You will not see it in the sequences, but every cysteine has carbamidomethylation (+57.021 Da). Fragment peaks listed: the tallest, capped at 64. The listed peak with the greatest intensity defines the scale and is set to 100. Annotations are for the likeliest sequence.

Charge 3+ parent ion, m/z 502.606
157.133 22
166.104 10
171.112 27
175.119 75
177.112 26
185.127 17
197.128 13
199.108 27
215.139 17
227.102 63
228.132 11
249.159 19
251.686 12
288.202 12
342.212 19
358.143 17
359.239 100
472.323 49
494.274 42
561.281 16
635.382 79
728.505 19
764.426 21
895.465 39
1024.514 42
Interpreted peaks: 175.12 = y1; 288.20 = y2; 359.24 = y3; 472.32 = y4; 635.38 = y5; 764.43 = y6; 895.47 = y7; 1024.51 = y8; 561.28 = y9 2+; 171.11 = b2; 342.21 = y3-NH3; 157.13 = int IA-CO; 185.13 = int IA; 197.13 = int IT-H2O; 199.11 = int TP; 215.14 = int IT; 227.10 = int PE; 358.14 = int PEM
Plausible peptides:
* GIITPEMEYIAIR 0.99
Modified residues: none; Molecular formula: C68H112N16O20S; Backbone bonds with an ion: 10 of 12; From protein: Phosphomethylpyrimidine synthase (thiC, Q9HUJ2); Precursor neutral mass: 1504.796 Da; Order not fixed by the main ion series: G1-I2, I3-T4

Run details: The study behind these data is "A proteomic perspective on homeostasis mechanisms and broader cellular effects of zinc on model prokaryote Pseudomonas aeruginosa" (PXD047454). Derived from Pseudomonas aeruginosa PAO1. Sample details: material: cells; medium: M9 minimal medium; time: 16 h (mid-log phase). The protease used was trypsin. Mass spectrometer: Q Exactive.